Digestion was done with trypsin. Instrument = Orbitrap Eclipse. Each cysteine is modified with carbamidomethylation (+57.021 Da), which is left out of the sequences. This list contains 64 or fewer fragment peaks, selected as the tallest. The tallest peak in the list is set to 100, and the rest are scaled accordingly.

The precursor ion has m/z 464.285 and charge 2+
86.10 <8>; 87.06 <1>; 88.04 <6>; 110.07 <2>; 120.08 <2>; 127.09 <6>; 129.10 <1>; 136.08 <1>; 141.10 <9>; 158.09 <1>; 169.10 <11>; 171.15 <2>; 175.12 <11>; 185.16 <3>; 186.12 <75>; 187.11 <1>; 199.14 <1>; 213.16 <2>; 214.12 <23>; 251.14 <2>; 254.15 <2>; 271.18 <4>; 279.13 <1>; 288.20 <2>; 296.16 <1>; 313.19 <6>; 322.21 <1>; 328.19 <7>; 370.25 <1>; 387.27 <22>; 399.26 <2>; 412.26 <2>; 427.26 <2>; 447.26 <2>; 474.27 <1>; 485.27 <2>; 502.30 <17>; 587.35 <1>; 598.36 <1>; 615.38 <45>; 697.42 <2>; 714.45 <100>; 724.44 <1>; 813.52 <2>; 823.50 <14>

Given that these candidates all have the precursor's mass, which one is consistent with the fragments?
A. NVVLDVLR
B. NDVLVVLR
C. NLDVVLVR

(A)
Number of matched b and y ions: 9 for A, 4 for B and 3 for C.

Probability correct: 99%
Fragment ions: 175.12 y1; 288.20 y2; 387.27 y3; 502.30 y4; 615.38 y5; 714.45 y6; 813.52 y7; 214.12 b2; 313.19 b3; 158.09 y1-NH3; 271.18 y2-NH3; 370.25 y3-NH3; 485.27 y4-NH3; 598.36 y5-NH3; 697.42 y6-NH3; 296.16 b3-NH3; 87.06 a1; 186.12 a2; 171.15 internal VV-CO; 185.16 internal VL-CO; 199.14 internal VV; 213.16 internal VL; 328.19 internal VLD; 427.26 internal VVLD; 86.10 imm(L/I); 88.04 imm(D)